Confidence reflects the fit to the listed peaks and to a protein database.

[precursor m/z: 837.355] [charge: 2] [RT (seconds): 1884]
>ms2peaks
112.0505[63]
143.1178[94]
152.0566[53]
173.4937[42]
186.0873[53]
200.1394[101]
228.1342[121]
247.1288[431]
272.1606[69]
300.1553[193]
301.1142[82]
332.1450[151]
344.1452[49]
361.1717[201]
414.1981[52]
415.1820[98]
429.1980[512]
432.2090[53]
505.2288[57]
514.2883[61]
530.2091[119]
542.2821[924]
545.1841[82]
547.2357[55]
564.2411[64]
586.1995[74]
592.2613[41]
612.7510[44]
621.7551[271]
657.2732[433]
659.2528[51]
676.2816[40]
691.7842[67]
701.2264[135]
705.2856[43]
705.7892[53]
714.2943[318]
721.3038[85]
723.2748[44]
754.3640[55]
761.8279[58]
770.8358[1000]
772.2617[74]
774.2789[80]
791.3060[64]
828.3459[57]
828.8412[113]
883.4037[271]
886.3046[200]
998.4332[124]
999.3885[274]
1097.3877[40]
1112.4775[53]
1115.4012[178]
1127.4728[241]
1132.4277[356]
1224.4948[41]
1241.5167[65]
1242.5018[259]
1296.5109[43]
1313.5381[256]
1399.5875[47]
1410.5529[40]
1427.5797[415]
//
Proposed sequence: LE[Carbamidomethyl]ELPDEDEDANLD
Assignment confidence: 50%
Other contenders: something else [50%]
Precursor neutral mass: 1672.695 Da
Peak labels: 186.0873: int(AN), 200.1394: int(NL-CO), 228.1342: int(NL), 247.1288: y2, 272.1606: a2, 300.1553: b2, 301.1142: int(DAN), 344.1452: y3-NH3, 361.1717: y3, 414.1981: y4-H2O, 415.1820: y4-NH3, 429.1980: b3, 432.2090: y4, 514.2883: a4, 530.2091: y5-NH3, 542.2821: b4, 547.2357: y5, 586.1995: int(PDEDE), 659.2528: y6-NH3, 676.2816: y6, 701.2264: int(PDEDED), 754.3640: b6, 774.2789: y7-NH3, 791.3060: y7, 828.3459: precursor-H2O++, 828.8412: precursor-NH3++, 883.4037: b7, 998.4332: b8, 1115.4012: y10-NH3, 1127.4728: b9, 1132.4277: y10, 1224.4948: b10-H2O, 1242.5018: b10, 1313.5381: b11, 1399.5875: a12, 1410.5529: b12-NH3, 1427.5797: b12

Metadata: Sample: Homo sapiens. Conditions of this sample: strain: SH-SY5Y; material: conditioned culture medium (secretome); genotype: wild type; medium: serum-free RPMI. The digestion used trypsin. The fragmentation method was HCD, and the measurements were made on Orbitrap Fusion.